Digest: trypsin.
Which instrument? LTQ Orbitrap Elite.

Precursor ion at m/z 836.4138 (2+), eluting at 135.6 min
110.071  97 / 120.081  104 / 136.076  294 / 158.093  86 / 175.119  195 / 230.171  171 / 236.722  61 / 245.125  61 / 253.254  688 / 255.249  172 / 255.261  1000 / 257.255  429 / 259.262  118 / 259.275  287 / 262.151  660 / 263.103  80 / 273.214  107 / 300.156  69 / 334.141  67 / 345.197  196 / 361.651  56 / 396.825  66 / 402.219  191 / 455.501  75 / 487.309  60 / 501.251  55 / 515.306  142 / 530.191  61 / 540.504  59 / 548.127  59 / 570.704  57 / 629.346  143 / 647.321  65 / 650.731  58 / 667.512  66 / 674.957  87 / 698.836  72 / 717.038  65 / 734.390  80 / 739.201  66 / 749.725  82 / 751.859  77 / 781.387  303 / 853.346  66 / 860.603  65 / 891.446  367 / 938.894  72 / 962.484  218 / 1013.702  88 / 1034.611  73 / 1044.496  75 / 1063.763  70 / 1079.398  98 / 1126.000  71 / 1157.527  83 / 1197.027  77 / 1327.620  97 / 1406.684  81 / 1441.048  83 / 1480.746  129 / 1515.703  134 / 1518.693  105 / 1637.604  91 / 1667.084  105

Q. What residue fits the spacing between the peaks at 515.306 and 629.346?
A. They sit 114.040 apart, and that matches asparagine (N) (residue mass 114.043).

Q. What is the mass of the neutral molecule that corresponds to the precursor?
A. Mass (neutral) 1670.813 Da, computed as (m/z − 1.00728) × 2.

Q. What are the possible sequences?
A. (tmt)-N(deam)GINFDALYGDSR, firm

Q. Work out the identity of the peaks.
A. Imm-F = 120.081 | Imm-Y = 136.076 | y1-17 = 158.093 | y1 = 175.119 | whole tag = 230.171 | y2-17 = 245.125 | y2 = 262.151 | int(DAL) = 300.156 | int(FDA) = 334.141 | b1 = 345.197 | b2 = 402.219 | a3 = 487.309 | b3 = 515.306 | b4 = 629.346 | y7 = 781.387 | b6 = 891.446 | b7 = 962.484 | y10 = 1157.527 | y12 = 1327.620

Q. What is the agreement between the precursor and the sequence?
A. The theoretical value, m/z 836.4124, yields a relative error of +1.6 ppm.

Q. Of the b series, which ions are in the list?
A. b1, b2, b3, b4, b6 and b7.

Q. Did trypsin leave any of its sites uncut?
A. Count: 0.